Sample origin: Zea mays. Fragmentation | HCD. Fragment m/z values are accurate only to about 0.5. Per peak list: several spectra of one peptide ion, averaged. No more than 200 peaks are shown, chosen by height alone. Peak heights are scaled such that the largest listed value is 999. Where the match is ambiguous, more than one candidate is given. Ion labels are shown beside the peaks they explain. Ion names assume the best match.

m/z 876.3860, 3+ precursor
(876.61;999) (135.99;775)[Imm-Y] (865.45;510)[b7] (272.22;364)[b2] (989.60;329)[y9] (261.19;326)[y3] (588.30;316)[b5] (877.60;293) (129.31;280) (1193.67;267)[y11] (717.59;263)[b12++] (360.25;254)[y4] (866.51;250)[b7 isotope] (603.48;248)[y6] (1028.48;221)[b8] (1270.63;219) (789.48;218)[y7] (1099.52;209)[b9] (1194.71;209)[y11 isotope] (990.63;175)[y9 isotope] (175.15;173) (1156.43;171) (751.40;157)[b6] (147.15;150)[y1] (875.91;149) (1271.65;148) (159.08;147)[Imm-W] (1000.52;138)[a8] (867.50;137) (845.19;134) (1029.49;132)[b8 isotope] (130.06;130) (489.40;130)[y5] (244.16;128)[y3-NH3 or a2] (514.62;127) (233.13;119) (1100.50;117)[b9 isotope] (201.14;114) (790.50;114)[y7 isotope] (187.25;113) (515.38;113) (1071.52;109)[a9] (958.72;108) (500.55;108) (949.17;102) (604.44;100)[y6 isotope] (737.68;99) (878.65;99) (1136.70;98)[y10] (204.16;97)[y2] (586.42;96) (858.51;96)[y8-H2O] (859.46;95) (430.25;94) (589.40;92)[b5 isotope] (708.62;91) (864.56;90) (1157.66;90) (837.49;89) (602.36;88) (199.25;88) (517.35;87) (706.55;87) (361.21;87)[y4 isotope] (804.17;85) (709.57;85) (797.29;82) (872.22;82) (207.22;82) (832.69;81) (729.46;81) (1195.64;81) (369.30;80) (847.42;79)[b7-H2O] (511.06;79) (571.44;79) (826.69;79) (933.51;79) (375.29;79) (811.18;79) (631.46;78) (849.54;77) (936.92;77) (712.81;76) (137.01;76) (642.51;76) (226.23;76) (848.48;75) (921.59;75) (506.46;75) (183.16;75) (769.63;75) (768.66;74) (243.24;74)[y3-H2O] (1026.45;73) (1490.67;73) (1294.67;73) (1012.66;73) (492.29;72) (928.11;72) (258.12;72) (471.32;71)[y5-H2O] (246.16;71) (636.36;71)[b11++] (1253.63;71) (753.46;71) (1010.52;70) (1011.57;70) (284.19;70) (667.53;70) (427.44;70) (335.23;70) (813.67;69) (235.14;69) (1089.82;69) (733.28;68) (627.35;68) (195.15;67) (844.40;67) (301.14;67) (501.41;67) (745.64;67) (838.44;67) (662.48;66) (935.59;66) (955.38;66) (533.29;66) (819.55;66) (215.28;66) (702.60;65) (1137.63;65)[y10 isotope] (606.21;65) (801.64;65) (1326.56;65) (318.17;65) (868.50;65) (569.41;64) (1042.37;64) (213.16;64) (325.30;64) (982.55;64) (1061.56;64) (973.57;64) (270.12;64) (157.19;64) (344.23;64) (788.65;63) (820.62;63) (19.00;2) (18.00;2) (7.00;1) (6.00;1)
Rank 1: RN(deam)SNDYNYAGN(deam)YGFLSWNEVGGK
Reliability: 0.55
Alternative assignments: RNSN(deam)DYNYAGN(deam)YGFLSWNEVGGK - 0.15; RN(deam)SNDYNYAGNYGFLSWN(deam)EVGGK - 0.15; RNSN(deam)DYNYAGNYGFLSWN(deam)EVGGK - 0.05